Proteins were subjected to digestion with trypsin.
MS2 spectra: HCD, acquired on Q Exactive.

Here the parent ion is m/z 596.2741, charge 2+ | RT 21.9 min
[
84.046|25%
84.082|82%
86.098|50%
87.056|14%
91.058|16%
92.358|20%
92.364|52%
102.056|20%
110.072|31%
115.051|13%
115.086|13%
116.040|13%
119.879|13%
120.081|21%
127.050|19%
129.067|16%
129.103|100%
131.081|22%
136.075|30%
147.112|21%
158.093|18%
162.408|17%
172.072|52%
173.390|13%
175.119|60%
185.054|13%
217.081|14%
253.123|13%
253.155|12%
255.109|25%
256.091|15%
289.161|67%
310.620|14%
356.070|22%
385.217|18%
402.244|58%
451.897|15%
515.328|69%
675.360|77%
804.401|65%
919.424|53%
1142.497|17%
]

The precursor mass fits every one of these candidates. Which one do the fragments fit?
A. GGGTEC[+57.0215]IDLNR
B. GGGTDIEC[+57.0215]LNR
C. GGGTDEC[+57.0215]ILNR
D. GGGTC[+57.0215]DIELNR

C (GGGTDEC[+57.0215]ILNR).

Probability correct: 99%
Interpreted peaks:
mz,ion
84.046,E-H2O immonium
86.098,L/I immonium
87.056,a2
102.056,E immonium
115.051,b2
158.093,y1-NH3
172.072,b3
175.119,y1
217.081,int. TD
255.109,b4-H2O
289.161,y2
385.217,y3-NH3
402.244,y3
515.328,y4
675.360,y5
804.401,y6
919.424,y7